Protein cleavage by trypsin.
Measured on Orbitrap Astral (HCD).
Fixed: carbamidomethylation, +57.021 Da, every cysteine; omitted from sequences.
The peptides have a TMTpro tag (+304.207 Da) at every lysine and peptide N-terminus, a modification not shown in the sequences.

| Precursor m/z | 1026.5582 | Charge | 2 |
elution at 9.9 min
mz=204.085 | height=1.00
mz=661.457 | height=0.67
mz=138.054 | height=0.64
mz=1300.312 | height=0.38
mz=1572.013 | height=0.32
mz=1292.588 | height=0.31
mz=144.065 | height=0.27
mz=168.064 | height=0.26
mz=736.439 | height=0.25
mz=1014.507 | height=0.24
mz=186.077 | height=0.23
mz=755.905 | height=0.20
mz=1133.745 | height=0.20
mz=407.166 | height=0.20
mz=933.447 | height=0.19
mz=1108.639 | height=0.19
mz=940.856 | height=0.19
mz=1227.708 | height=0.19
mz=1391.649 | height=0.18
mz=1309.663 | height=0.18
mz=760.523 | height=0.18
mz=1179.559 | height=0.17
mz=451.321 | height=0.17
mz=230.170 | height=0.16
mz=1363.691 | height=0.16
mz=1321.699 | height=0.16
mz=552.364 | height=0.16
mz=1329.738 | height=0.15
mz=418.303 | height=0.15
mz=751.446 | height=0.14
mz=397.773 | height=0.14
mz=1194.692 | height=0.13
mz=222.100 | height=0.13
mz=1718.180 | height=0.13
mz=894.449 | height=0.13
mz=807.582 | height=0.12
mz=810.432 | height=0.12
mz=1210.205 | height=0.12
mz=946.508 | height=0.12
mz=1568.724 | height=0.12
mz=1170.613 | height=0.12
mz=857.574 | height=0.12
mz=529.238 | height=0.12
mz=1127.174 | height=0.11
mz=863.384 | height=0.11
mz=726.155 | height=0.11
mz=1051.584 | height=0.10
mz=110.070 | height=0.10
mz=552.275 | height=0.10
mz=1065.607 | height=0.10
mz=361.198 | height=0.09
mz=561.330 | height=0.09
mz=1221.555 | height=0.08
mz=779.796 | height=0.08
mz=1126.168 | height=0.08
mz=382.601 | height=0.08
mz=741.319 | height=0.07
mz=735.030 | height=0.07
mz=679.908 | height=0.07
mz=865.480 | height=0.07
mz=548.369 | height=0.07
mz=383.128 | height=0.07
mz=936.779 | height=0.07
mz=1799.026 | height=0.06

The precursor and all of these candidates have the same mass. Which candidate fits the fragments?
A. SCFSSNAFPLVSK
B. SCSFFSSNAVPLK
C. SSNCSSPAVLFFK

Which one? B, SCSFFSSNAVPLK.

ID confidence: 99%
Annotation:
y1	451.321
b2	552.275
y3	661.457
y4	760.523
b5	933.447
b8	1221.555
b9	1292.588
b10	1391.649